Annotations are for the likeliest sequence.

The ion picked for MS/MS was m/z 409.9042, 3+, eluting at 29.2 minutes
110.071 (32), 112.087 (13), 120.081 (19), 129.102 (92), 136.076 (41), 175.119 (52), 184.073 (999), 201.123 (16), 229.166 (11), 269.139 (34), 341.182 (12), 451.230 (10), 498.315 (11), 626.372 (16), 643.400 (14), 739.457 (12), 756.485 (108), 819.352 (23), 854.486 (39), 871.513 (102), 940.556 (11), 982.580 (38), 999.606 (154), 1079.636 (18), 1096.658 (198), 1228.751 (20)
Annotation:
175.119  y1 +R
643.400  y5
756.485  y6 +I
871.513  y7 +D
999.606  y8 +K
1096.658  y9 +P
498.315  y4-NH3
626.372  y5-NH3
739.457  y6-NH3
854.486  y7-NH3
982.580  y8-NH3
1079.636  y9-NH3
341.182  internal PKD
112.087  immonium R-NH3
Candidate peptides: {"MPKDIQLARR": "99%"}
PTMs: none
Formula: C52H94N18O14S
Mass error: -0.8 ppm
Matched intensity: 38%
Bonds covered: 6 of 9
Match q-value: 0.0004
Order taken from the database: Q6-R9

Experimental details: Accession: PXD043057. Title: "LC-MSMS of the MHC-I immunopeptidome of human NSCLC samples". Biological source: Homo sapiens. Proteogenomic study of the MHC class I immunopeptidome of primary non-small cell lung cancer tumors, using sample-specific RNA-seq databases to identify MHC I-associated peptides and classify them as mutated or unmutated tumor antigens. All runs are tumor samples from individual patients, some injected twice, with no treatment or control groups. The sample: material: lung tumor tissue; clinical group: non-small cell lung carcinoma; extract: MHC class I immunoprecipitation (W6/32), eluted peptides. Protease digestion: not performed. Mass spectrometer: orbitrap.